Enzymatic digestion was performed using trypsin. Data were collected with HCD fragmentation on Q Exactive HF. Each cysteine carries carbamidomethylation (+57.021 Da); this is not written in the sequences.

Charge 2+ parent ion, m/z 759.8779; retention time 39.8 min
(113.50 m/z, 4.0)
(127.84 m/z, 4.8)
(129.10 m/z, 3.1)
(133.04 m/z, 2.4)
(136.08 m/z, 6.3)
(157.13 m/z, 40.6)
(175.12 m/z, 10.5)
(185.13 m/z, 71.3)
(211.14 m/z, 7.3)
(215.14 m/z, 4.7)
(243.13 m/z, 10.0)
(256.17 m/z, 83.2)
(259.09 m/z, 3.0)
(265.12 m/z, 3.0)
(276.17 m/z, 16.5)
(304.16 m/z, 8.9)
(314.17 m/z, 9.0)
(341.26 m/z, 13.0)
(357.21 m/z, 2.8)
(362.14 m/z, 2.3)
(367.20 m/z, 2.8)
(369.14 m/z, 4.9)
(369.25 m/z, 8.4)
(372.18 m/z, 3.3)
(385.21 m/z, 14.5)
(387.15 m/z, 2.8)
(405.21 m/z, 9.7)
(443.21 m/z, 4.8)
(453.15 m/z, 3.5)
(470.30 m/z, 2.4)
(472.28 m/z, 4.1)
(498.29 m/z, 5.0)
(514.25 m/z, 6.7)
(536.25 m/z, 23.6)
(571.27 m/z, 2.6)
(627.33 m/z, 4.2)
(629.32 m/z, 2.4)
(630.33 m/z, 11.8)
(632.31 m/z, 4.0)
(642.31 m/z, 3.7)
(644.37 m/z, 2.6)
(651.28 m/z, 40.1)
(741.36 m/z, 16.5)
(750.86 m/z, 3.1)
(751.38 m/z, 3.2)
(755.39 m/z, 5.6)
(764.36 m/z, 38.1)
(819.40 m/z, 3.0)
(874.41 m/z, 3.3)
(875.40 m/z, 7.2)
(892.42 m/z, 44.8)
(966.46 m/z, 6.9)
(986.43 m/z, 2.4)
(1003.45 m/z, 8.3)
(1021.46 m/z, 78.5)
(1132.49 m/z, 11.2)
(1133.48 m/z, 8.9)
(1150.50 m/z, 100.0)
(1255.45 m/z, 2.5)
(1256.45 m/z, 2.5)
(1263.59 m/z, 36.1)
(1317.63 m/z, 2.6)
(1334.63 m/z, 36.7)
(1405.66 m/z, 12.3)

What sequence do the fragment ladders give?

For the precursor at m/z 759.8779 in charge state 2+, the neutral mass is 1517.741 Da.

From a start of water plus a proton (19.018), the y ions read from the C-terminal end:
y1 175.12: +156.10 = R
y2 276.17: +101.05 = T
y3 405.21: +129.04 = E
y4 536.25: +131.04 = M
y5 651.28: +115.03 = D
y6 764.36: +113.08 = L/I
y7 892.42: +128.06 = Q
y8 1021.46: +129.04 = E
y9 1150.50: +129.04 = E
y10 1263.59: +113.09 = L/I
y11 1334.63: +71.04 = A
y12 1405.66: +71.03 = A
End of the y ladder to MH+: 113.09 = L/I

Stepping through the b ions from the N-terminus, beginning from a proton (1.007):
b2 185.13: +184.12 = a mass that would fit A + L/I
b3 256.17: +71.04 = A
b4 369.25: +113.08 = L/I
b5 498.29: +129.04 = E
b6 627.33: +129.04 = E
b7 755.39: +128.06 = Q

IAALEEQLDMETR is the matched peptide, and its calculated mass is 1517.740 Da. These steps cannot tell L from I.

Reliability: 0.99
Annotation: y9+ 1150.50; b3+ 256.17; y8+ 1021.46; b2+ 185.13; y7+ 892.42; a2+ 157.13; y5+ 651.28; y6+ 764.36; y11+ 1334.63; y10+ 1263.59; y4+ 536.25; y2+ 276.17; internal AALE 385.21; a4+ 341.26; y12+ 1405.66; y9-H2O+ 1132.49; y1+ 175.12; internal LE 243.13; y3+ 405.21; internal ALE 314.17; y9-NH3+ 1133.48; b4+ 369.25; y8-H2O+ 1003.45; y7-NH3+ 875.40; b7+ 755.39; b5+ 498.29; internal EEQ-H2O 369.14; internal ALEE 443.21; internal LE-CO 215.14; b6+ 627.33; y7-H2O+ 874.41; internal LEE 372.18; internal EE 259.09; internal EEQ 387.15; a5+ 470.30; internal MET 362.14